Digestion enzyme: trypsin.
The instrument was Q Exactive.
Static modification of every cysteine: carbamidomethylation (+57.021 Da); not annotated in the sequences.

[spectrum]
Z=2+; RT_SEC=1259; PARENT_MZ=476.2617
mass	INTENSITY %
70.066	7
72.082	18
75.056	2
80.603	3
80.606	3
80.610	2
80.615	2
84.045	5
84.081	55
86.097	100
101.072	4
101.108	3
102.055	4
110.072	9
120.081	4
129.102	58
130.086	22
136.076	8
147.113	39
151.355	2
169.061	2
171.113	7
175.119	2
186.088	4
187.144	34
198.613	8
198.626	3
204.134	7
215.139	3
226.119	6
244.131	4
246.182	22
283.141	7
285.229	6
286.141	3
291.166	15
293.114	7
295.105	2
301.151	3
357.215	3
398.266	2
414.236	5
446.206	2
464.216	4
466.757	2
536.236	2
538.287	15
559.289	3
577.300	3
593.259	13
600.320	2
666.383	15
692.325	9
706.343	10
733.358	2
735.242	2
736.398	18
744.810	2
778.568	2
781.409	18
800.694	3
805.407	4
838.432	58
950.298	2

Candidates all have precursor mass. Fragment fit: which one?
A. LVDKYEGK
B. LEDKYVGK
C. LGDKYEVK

Option C: LGDKYEVK. Totals of matched b and y ions: 4 for A, 4 for B and 12 for C.

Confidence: near certain
Labelled peaks: 147.113 = y1 | 246.182 = y2 | 538.287 = y4 | 666.383 = y5 | 781.409 = y6 | 838.432 = y7 | 171.113 = b2 | 286.141 = b3 | 414.236 = b4 | 577.300 = b5 | 706.343 = b6 | 805.407 = b7 | 129.102 = y1-H2O | 130.086 = y1-NH3 | 357.215 = y3-H2O | 198.613 = b4-H2O^2 | 559.289 = b5-H2O | 244.131 = internal DK | 293.114 = internal YE | 301.151 = internal GDK | 464.216 = internal GDKY | 536.236 = internal DKYE | 72.082 = imm(V) | 84.045 = imm(E-H2O) | 84.081 = imm(K-NH3) | 86.097 = imm(L/I) | 101.108 = imm(K) | 102.055 = imm(E) | 136.076 = imm(Y)